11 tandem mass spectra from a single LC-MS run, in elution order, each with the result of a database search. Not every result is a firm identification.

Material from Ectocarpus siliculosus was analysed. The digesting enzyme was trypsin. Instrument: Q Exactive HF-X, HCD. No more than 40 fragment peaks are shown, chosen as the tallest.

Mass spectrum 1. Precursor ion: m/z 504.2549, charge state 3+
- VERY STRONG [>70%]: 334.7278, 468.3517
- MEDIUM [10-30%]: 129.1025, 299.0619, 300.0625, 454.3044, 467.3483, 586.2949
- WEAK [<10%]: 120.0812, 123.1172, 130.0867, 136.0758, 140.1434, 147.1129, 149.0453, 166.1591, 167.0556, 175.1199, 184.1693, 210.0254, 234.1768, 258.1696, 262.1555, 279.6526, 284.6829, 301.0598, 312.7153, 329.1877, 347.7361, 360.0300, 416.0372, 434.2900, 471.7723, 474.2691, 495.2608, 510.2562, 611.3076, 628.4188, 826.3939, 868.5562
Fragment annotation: 147.1129 y1 +K | 510.2562 y4 +SFE | 611.3076 y5 +T | 826.3939 y7 +NT | 586.2949 b5 | 129.1025 y1-H2O | 130.0867 y1-NH3 | 120.0812 immonium F
Likeliest peptide: VDRNTVNTTSFEK
Conf.: 0.90
Lower-ranked matches: -

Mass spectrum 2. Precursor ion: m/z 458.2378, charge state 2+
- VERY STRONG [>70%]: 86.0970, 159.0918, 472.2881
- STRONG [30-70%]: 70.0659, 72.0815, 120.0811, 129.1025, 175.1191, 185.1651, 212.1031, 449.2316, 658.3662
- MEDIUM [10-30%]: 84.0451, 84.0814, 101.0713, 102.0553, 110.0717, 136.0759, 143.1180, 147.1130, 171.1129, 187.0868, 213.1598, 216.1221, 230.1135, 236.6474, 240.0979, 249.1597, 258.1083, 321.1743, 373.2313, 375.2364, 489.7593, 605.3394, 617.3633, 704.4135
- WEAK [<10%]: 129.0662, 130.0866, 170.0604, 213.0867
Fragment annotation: 175.1191 y1 +R | 375.2364 y3 +TV | 472.2881 y4 +P | 236.6474 y4++ | 658.3662 y5 +W | 258.1083 b2 +QE | 321.1743 y5-NH3++ | 240.0979 b2-H2O | 101.0713 a1 | 230.1135 a2 | 449.2316 parent-H2O++ | 70.0659 immonium P | 72.0815 immonium V | 84.0451 immonium E-H2O | 102.0553 immonium E | 159.0918 immonium W
Likeliest peptide: QEWPTVR
Conf.: 0.95
Lower-ranked matches: -

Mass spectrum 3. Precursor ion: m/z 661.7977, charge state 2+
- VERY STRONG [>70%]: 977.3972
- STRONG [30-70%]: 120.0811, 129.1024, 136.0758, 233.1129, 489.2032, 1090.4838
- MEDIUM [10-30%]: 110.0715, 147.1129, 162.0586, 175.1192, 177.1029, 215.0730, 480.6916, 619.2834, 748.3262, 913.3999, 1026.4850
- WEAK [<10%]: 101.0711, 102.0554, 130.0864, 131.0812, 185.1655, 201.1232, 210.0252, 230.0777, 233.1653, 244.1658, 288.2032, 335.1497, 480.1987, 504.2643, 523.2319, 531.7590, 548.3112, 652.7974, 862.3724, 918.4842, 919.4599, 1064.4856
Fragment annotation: 233.1129 y2 +VD | 504.2643 b4 | 619.2834 b5 +D | 748.3262 b6 +E | 862.3724 b7 +N | 977.3972 b8 +D | 489.2032 b8++ | 1090.4838 b9 +L | 913.3999 b8-CH4SO | 480.1987 b8-H2O++ | 480.6916 b8-NH3++ | 1026.4850 b9-CH4SO | 652.7974 parent-H2O++ | 201.1232 SL internal | 230.0777 ND internal | 102.0554 immonium E
Likeliest peptide: M[Oxidation]RSLDENDLVD
Conf.: 0.99
Lower-ranked matches: -

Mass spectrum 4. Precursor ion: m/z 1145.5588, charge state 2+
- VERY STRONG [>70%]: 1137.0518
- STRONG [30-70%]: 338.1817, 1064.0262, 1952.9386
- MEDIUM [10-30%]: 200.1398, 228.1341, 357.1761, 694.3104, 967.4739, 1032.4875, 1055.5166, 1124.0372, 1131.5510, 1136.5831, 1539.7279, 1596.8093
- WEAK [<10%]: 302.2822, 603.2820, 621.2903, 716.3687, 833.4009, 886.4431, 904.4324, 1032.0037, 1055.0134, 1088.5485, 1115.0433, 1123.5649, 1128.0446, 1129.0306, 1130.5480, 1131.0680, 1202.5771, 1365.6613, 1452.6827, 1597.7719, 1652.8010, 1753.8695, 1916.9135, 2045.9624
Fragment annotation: 338.1817 y2 +RY | 694.3104 y6 | 967.4739 y17++ | 1032.0037 y18++ +Q[Deamidated] | 1088.5485 y19++ +I | 228.1341 b2 +NI | 357.1761 b3 +Q[Deamidated] | 621.2903 b5 +YT | 1596.8093 b14 | 1952.9386 b18 | 1055.0134 b19++ +R | 833.4009 y7-NH3 | 904.4324 y8-NH3 | 1032.4875 y9-NH3 | 1130.5480 y10-H2O | 1131.5510 y10-NH3 | 1202.5771 y11-NH3 | 1365.6613 y12-NH3 | 1452.6827 y13-NH3 | 1539.7279 y14-NH3 | 1652.8010 y15-NH3 | 1753.8695 y16-NH3 | 1916.9135 y17-NH3 | 2045.9624 y18-NH3 | 603.2820 b5-H2O | 716.3687 b6-H2O | 200.1398 a2 | 1137.0518 parent-NH3++ | 1055.5166 b19++ isotope
Likeliest peptide: NIQ[Deamidated]YTISSYAVQARPSGDRY
Conf.: 0.90
Lower-ranked matches: -

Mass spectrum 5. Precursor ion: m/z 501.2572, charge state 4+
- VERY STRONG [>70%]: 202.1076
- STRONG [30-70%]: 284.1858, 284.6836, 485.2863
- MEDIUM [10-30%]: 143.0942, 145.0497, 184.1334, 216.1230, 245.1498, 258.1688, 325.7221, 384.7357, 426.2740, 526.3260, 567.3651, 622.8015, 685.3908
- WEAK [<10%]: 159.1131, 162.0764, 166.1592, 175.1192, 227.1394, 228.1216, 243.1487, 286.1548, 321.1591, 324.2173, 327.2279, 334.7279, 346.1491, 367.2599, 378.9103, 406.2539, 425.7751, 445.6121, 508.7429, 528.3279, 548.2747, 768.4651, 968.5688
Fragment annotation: none made
Likeliest peptide: none found

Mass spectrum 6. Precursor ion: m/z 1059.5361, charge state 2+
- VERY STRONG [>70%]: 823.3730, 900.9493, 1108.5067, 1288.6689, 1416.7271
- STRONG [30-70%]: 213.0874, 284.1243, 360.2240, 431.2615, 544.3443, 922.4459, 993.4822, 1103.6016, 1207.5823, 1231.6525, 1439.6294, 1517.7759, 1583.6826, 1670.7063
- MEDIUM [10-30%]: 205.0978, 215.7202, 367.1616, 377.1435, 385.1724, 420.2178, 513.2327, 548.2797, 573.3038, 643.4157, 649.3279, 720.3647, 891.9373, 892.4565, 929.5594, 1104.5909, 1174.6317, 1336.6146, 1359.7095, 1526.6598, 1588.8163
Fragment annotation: 360.2240 y3 +NVK | 431.2615 y4 +A | 544.3443 y5 +L | 643.4157 y6 +V | 929.5594 y9 +TNA | 1103.6016 y10 +C[Propionamide] | 1174.6317 y11 +A | 1231.6525 y12 +G | 1288.6689 y13 +G | 1359.7095 y14 +A | 1416.7271 y15 +G | 1517.7759 y16 +T | 1588.8163 y17 +A | 900.9493 y19++ +PD | 205.0978 b2 +FG | 891.9373 y19-H2O++ | 213.0874 PD internal | 284.1243 PDA internal | 385.1724 PDAT internal | 513.2327 PDATGA internal
Likeliest peptide: FGLPDATGAGGAC[Propionamide]TNAVLANVK
Conf.: 0.90
Lower-ranked matches: -

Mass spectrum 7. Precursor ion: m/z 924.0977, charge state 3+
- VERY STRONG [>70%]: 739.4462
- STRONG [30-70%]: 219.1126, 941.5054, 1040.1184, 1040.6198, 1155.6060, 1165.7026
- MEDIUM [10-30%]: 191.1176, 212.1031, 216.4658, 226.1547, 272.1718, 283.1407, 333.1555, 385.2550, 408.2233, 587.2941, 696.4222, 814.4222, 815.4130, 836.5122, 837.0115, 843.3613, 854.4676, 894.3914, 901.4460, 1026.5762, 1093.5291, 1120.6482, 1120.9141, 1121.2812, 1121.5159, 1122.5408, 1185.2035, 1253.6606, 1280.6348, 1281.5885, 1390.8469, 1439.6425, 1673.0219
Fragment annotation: 272.1718 y2 +PR | 385.2550 y3 +L | 739.4462 y7 | 854.4676 y8 +D | 941.5054 y9 +S | 1155.6060 y11 +DV | 587.2941 b5 | 814.4222 b7 +QV | 901.4460 b8 +S
Likeliest peptide: FRAPDQVSGYC[Carbamidomethyl]WM[Oxidation]DVSDPSAVLPR isolated at M+1
Conf.: 0.90
Lower-ranked matches: -

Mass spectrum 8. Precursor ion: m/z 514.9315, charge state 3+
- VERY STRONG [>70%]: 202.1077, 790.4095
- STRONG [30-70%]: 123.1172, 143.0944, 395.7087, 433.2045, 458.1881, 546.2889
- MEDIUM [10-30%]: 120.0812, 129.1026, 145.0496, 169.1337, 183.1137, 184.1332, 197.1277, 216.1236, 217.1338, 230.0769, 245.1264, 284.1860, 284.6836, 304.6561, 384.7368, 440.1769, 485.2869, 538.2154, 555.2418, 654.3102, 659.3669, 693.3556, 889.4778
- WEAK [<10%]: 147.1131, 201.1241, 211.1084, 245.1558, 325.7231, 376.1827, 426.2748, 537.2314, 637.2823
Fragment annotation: 147.1131 y1 +K | 376.1827 y4 +GGD | 433.2045 y5 +G | 546.2889 y6 +L | 693.3556 y7 +F | 790.4095 y8 +P | 395.7087 y8++ | 889.4778 y9 +V | 458.1881 b4 | 555.2418 b5 +P | 654.3102 b6 +V | 129.1026 y1-H2O | 211.1084 b2-H2O | 440.1769 b4-H2O | 537.2314 b5-H2O | 538.2154 b5-NH3 | 637.2823 b6-NH3 | 201.1241 a2 | 169.1337 PV-CO internal | 197.1277 PV internal | 217.1338 PF-CO internal | 230.0769 DN internal | 245.1264 PF internal | 120.0812 immonium F
Likeliest peptide: EVDNPVVPFLGGGDK
Conf.: 0.99
Lower-ranked matches: -

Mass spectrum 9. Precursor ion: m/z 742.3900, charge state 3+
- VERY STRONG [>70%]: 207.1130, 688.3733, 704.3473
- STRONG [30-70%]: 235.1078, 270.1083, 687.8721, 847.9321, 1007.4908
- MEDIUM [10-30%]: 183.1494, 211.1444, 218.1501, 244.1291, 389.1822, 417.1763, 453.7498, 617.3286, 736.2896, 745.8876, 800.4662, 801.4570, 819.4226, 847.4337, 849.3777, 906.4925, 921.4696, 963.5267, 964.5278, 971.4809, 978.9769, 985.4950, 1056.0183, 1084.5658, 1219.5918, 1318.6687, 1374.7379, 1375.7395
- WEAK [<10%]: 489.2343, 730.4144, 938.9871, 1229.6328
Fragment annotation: 906.4925 y8 | 453.7498 y8++ | 688.3733 y12++ | 938.9871 y17++ | 235.1078 b2 +AY | 1219.5918 b11 | 1318.6687 b12 +V | 207.1130 a2 | 489.2343 PLYD internal | 617.3286 PLYDK internal | 730.4144 PLYDKI internal
Likeliest peptide: AYLDAVSERVDVPLYDKIAS isolated at M+1
Conf.: 0.75
Lower-ranked matches: anything else [0.25]

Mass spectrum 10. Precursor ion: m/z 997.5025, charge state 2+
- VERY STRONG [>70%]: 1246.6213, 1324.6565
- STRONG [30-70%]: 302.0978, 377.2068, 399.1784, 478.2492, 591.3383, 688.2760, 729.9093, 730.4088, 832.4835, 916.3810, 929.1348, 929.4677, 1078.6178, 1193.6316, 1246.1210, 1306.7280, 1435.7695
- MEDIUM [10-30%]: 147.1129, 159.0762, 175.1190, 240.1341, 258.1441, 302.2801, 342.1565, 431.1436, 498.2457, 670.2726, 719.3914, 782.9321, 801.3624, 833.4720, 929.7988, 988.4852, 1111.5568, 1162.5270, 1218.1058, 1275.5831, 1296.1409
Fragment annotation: 147.1129 y1 +K | 377.2068 y3 +TE | 478.2492 y4 +T | 591.3383 y5 +L | 719.3914 y6 +Q | 832.4835 y7 +L | 1078.6178 y9 +FV | 1193.6316 y10 +D | 1306.7280 y11 +L | 1435.7695 y12 +E | 302.0978 b3 +GED | 431.1436 b4 +E | 688.2760 b6 +KE | 801.3624 b7 +L | 916.3810 b8 +D | 1162.5270 b10 +FV | 258.1441 y2-H2O | 670.2726 b6-H2O | 159.0762 a2 | 988.4852 parent-H2O++
Likeliest peptide: GEDEKELDFVLQLTTEK
Conf.: 0.99
Lower-ranked matches: -

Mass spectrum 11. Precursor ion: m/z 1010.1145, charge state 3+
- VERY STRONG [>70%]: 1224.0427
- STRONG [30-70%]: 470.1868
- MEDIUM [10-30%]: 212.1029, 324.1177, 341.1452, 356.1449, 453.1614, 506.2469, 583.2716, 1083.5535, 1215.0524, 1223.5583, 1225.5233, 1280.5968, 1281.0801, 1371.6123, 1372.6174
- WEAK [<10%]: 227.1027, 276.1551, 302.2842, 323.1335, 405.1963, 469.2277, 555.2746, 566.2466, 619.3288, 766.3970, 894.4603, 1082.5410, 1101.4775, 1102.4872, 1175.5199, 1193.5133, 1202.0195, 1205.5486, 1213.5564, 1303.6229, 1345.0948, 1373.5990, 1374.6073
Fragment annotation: 276.1551 y2 +EK | 405.1963 y3 +E | 506.2469 y4 +T | 619.3288 y5 +L | 766.3970 y6 +F | 894.4603 y8 +GA | 1082.5410 y10 +ST | 1371.6123 y12 +C[Carbamidomethyl]E | 1101.4775 y20++ | 212.1029 b2 +NP | 341.1452 b3 +E | 470.1868 b4 +E | 583.2716 b5 +I | 323.1335 b3-H2O | 324.1177 b3-NH3 | 453.1614 b4-NH3 | 566.2466 b5-NH3 | 555.2746 a5 | 227.1027 PE internal | 356.1449 PEE internal | 469.2277 PEEI internal | 1083.5535 y10 isotope | 1372.6174 y12 isotope
Likeliest peptide: NPEEIPFTSTGAEYVC[Carbamidomethyl]ESTGAFLTEEK, carrying a sodium ion in place of a proton (+21.982 Da) at an undetermined site
Conf.: 0.90
Lower-ranked matches: -